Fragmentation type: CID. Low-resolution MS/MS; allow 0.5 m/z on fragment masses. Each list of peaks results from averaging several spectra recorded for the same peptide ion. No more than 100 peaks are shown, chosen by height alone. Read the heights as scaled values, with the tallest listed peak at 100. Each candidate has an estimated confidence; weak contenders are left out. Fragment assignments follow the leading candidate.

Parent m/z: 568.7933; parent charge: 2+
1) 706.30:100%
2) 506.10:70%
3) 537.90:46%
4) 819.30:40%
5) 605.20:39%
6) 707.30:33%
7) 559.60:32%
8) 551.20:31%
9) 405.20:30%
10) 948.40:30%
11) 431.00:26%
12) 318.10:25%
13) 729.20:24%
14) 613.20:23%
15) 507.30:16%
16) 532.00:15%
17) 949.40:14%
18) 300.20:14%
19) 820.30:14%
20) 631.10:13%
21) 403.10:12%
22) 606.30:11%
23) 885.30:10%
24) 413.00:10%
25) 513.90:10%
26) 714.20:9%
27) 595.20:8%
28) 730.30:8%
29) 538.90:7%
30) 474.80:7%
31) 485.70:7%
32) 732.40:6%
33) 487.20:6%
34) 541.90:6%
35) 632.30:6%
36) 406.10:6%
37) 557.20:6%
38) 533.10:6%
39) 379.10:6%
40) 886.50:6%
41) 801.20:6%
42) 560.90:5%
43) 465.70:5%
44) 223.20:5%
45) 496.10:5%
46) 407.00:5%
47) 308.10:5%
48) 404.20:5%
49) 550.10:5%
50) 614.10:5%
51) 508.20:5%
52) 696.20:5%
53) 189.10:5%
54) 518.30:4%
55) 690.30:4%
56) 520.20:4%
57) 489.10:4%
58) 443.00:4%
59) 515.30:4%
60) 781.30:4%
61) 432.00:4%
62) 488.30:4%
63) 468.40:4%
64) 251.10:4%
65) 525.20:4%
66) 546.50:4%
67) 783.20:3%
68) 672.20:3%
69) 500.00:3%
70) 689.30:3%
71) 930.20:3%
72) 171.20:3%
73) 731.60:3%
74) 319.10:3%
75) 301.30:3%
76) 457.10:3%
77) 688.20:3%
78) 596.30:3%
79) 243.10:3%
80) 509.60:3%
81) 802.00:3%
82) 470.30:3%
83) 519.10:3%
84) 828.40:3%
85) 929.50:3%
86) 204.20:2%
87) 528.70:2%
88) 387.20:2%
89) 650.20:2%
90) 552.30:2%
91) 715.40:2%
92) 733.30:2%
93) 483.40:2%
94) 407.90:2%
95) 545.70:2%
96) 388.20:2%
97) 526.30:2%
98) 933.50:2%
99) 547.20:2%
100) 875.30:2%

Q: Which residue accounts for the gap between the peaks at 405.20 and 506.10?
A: Observed 100.90, residue mass 101.05, matched to threonine (T).

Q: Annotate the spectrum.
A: y3 or b3 at 318.10 | a4 at 403.10 | y4 at 405.20 | y4 M+1 at 406.10 | b4-H2O at 413.00 | b4 at 431.00 | b4 M+1 at 432.00 | y5-NH3 at 489.10 | y5 at 506.10 | y5 M+1 at 507.30 | p-H2O²⁺ at 559.60 | y6 at 605.20 | y6 M+1 at 606.30 | b6-H2O at 613.20 | b6-H2O M+1 at 614.10 | b6 at 631.10 | y7 at 706.30 | y7 M+1 at 707.30 | b7-H2O at 714.20 | y8 at 819.30 | y8 M+1 at 820.30 | y9 at 948.40 | y9 M+1 at 949.40

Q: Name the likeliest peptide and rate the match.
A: TSEITVTSNGK [0.99]

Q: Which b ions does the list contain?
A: b4 and b6.

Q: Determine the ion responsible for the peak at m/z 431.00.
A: m/z 431.00: b4, the first 4 residues (TSEI), charge 1+.

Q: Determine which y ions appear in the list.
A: y4, y5, y6, y7, y8 and y9.

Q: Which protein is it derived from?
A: Phosphocarrier protein HPr (ptsH, P0AA04), residues 30 to 40.